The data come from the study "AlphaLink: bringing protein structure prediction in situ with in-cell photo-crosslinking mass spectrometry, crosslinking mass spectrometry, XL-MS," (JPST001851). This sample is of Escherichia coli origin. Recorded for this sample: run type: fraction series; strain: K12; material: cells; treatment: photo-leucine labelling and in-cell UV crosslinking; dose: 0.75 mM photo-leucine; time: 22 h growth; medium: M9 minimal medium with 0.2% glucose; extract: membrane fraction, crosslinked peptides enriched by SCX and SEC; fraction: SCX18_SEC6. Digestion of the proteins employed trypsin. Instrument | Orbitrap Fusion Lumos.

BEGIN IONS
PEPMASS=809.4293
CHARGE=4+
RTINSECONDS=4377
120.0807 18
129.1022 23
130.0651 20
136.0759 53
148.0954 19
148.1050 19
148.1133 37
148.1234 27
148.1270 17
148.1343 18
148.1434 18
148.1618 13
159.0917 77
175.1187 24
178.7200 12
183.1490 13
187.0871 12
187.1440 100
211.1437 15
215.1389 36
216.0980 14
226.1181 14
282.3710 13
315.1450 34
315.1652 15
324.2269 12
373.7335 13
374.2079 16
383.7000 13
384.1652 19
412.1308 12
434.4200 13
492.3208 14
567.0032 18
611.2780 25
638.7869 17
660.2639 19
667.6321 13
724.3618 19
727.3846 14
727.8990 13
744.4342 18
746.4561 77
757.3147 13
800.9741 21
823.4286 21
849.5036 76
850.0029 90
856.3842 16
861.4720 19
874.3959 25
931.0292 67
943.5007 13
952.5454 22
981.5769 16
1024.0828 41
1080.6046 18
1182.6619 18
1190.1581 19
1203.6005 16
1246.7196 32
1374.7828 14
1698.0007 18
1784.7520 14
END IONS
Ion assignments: y6 (746.4561), y6++ (373.7335), y7 +D (861.4720), y11 (1246.7196), y12 +Q (1374.7828), y13++ +L (744.4342), y14++ +L (800.9741), y15 +P (1698.0007), y15++ (849.5036), y16++ +Y (931.0292), y18++ +SV (1024.0828), b2 +TL (215.1389), b8 (874.3959), y1-H2O (129.1022), b7-H2O (757.3147), b8-H2O (856.3842), a2 (187.1440), int(PL-CO) (183.1490), int(PL) (211.1437), int(QS) (216.0980), int(WQ) (315.1450), int(QSV) (315.1652), int(PLL) (324.2269), int(YPL) (374.2079), F immonium (120.0807), Y immonium (136.0759), W immonium (159.0917), y15++ iso1 (850.0029)
Match: TLSDWDGVWQSVYPLLQSGKLDPVFQKK
Estimated confidence: 0.90
Mods: none | Theoretical neutral mass: 3233.6761 Da | Mass error: +3.7 ppm | Neutral mass: 3233.688 Da | Order not fixed by the main ion series: T1-L2, S3-V8, W9-Q10, S11-V12, S18-L21, P23-K28